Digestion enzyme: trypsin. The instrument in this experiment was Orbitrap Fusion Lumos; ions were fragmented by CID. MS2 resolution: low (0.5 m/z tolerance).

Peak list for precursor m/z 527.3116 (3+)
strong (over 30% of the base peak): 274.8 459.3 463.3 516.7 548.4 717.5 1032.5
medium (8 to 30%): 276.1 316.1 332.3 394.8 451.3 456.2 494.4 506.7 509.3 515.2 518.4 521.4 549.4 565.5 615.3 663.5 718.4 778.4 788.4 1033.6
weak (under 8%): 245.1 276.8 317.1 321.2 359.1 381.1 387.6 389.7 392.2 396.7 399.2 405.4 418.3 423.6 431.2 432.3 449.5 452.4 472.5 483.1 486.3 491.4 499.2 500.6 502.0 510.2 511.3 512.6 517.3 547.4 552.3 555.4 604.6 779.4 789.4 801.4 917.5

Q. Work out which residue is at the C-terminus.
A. K = lysine.

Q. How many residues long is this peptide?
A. 9 residues.

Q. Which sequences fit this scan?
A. (+304.21)-IEGIAEDPK(+304.21) (0.99)

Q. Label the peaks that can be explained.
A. y_2 (548.4); y_2^2 (274.8); b_6^2 (459.3); b_7^2 (516.7); b_4 (717.5); b_7 (1032.5); y_1 (451.3); b_5^2 (394.8); y_2 13C (549.4); p-18^3 (521.4); y_3^2 (332.3); b_5 (788.4); y_3 (663.5); b_4 13C (718.4); b_8^2 (565.5); b_1 (418.3); b_6 (917.5); y_4^2 (396.7); y_5^2 (432.3); b_2 (547.4); y_1 13C (452.4); b_5 13C (789.4)

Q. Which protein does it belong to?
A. Consortin (CNST, Q6PJW8), residues 414 to 422.

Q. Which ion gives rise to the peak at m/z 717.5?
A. The peak at m/z 717.5 comes from b_4, that is, the first 4 residues (IEGI), charge 1+.